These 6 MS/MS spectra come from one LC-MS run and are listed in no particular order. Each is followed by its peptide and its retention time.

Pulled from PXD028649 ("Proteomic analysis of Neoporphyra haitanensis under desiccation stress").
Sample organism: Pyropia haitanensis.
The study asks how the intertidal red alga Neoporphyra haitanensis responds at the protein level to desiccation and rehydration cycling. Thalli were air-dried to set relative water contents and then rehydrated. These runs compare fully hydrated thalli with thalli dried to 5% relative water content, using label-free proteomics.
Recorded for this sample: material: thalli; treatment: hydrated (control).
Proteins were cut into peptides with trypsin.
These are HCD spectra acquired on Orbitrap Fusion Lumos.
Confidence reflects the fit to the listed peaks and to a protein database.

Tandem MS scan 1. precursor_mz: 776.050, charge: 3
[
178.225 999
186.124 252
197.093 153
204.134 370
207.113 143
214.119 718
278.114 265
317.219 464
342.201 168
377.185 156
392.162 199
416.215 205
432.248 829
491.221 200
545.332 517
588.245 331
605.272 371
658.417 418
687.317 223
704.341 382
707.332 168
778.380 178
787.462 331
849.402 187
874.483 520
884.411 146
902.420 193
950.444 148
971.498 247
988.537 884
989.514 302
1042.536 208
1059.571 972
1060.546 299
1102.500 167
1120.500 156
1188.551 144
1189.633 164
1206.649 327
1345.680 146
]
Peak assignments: 204.134: y2 +GK | 317.219: y3 +L | 432.248: y4 +D | 545.332: y5 +I | 658.417: y6 +L | 787.462: y7 +E | 874.483: y8 +S | 988.537: y9 +N | 1059.571: y10 +A | 1206.649: y11 +F | 214.119: b2 +VN | 377.185: b3 +Y | 491.221: b4 +N | 605.272: b5 +N | 704.341: b6 +V | 1120.500: b10 | 971.498: y9-NH3 | 1042.536: y10-NH3 | 197.093: b2-NH3 | 588.245: b5-NH3 | 687.317: b6-NH3 | 1102.500: b10-H2O | 186.124: a2 | 278.114: internal-NY
Matches: {"VNYNNVNTNSFANSELIDLGK": 0.99}
Eluted at 47.3 min

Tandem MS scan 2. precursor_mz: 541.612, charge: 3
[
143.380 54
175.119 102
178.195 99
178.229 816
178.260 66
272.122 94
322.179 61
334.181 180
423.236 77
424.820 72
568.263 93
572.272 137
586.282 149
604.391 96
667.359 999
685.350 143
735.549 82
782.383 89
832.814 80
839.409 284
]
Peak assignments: 175.119: y1 +R | 423.236: y3 +TF | 667.359: y5 +PF | 334.181: y5++ | 782.383: y6 +D | 839.409: y7 +G | 586.282: b6 | 685.350: b7 +V | 272.122: internal-DGV
Matches: {"QAITDGVVGDPFTFR": 0.99}
Eluted at 50.6 min

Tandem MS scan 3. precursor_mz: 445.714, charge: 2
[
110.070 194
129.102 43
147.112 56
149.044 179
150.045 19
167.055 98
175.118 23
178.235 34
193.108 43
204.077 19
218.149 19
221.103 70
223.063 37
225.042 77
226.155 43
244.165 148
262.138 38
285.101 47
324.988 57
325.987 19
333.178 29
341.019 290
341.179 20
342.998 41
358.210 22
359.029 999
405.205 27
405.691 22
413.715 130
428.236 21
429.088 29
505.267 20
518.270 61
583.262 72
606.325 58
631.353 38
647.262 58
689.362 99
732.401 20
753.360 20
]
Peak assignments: 147.112: y1 +K | 244.165: y2 +P | 358.210: y3 +N | 606.325: y5 +TF | 753.360: y6 +M(+15.99) | 285.101: b2 +HM(+15.99) | 647.262: b5 +TFN | 129.102: y1-H2O | 226.155: y2-H2O | 341.179: y3-NH3 | 689.362: y6-CH4SO | 221.103: b2-CH4SO | 583.262: b5-CH4SO | 413.715: prec-CH4SO++ | 110.070: imm(H)
Matches: {"HM(+15.99)TFNPK": 0.99}
Eluted at 7.5 min

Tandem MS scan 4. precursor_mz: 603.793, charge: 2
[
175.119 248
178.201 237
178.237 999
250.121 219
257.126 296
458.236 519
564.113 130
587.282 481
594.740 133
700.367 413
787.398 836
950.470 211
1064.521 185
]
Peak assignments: 175.119: y1 +R | 458.236: y4 +PAD | 587.282: y5 +E | 700.367: y6 +I | 787.398: y7 +S | 950.470: y8 +Y | 1064.521: y9 +N | 257.126: b3 +AAN
Matches: {"AANYSIEPADR": 0.99}
Eluted at 15.9 min

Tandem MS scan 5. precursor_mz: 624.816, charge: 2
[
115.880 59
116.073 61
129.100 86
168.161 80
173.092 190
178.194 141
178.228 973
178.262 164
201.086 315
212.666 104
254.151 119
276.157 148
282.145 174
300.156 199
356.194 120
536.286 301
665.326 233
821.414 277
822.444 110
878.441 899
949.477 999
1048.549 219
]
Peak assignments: 536.286: y4 | 665.326: y5 +E | 821.414: y7 +GV | 878.441: y8 +G | 949.477: y9 +A | 1048.549: y10 +V | 201.086: b2 +EA | 300.156: b3 +V | 356.194: y3-NH3 | 282.145: b3-H2O | 173.092: a2
Matches: {"EAVAGGVEYPTR": 0.99}
Eluted at 17.5 min

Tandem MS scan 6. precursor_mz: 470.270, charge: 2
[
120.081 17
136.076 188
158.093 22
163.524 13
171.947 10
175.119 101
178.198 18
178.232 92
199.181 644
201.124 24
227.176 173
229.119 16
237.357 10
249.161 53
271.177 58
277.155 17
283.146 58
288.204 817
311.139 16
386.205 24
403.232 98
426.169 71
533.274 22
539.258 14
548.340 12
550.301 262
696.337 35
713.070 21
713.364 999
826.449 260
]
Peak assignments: 175.119: y1 +R | 288.204: y2 +L | 403.232: y3 +D | 550.301: y4 +F | 713.364: y5 +Y | 826.449: y6 +L | 227.176: b2 +LL | 158.093: y1-NH3 | 271.177: y2-NH3 | 386.205: y3-NH3 | 533.274: y4-NH3 | 696.337: y5-NH3 | 199.181: a2 | 201.124: internal-DL-CO | 229.119: internal-DL | 249.161: internal-LY-CO | 277.155: internal-LY | 283.146: internal-YF-CO | 311.139: internal-YF | 426.169: internal-YFD | 120.081: imm(F) | 136.076: imm(Y)
Matches: {"LLYFDLR": 0.99}
Eluted at 49.7 min